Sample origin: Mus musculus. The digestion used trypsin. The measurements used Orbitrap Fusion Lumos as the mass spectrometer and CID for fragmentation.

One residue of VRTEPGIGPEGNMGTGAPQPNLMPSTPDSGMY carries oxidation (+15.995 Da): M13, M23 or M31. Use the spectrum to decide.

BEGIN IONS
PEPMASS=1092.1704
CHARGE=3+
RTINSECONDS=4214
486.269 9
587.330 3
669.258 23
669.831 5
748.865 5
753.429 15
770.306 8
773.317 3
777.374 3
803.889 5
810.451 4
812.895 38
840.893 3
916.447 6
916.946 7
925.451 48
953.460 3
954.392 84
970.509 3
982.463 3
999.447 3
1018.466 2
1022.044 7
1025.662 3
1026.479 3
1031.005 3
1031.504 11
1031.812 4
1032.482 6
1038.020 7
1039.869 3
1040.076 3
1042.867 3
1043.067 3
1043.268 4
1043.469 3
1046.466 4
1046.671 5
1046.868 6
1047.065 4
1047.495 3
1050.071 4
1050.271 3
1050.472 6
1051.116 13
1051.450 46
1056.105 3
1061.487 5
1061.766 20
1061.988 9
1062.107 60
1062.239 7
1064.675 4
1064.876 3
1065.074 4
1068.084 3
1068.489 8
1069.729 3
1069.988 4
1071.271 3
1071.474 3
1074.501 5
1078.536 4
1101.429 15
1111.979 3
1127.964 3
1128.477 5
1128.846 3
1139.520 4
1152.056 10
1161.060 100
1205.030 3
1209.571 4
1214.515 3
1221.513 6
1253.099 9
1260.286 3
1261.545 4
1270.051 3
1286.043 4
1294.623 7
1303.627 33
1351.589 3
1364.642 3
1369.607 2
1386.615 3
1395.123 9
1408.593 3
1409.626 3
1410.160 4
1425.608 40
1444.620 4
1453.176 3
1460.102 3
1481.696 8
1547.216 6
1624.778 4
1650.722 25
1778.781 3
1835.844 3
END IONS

The answer is M23, corresponding to VRTEPGIGPEGNMGTGAPQPNLM[Oxidation]PSTPDSGMY. The modification must be on M23, not on M31, to fit y9 at 954.392, b23²⁺ at 1161.060 and b26²⁺ at 1303.627. The ion evidence from b17²⁺ at 812.895, b19²⁺ at 925.451 and y13 at 1425.608 matches a modified M23 and not a modification on M13.

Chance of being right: 99%
Peak labels: b4 (486.269) | y6 (669.258) | b13²⁺ (669.831) | b15²⁺ (748.865) | b7 (753.429) | y7 (770.306) | b16²⁺ (777.374) | b17-H2O²⁺ (803.889) | b8 (810.451) | b17²⁺ (812.895) | b19-H2O²⁺ (916.447) | b19-NH3²⁺ (916.946) | b19²⁺ (925.451) | y9 (954.392) | b21²⁺ (1031.005) | b22-H2O²⁺ (1078.536) | y10 (1101.429) | b23-H2O²⁺ (1152.056) | b23²⁺ (1161.060) | y11 (1214.515) | b25²⁺ (1253.099) | b26-H2O²⁺ (1294.623) | b26²⁺ (1303.627) | y13-NH3 (1408.593) | y13 (1425.608) | b29²⁺ (1453.176) | b30²⁺ (1481.696) | b31²⁺ (1547.216) | b17 (1624.778) | y15 (1650.722) | y17 (1778.781)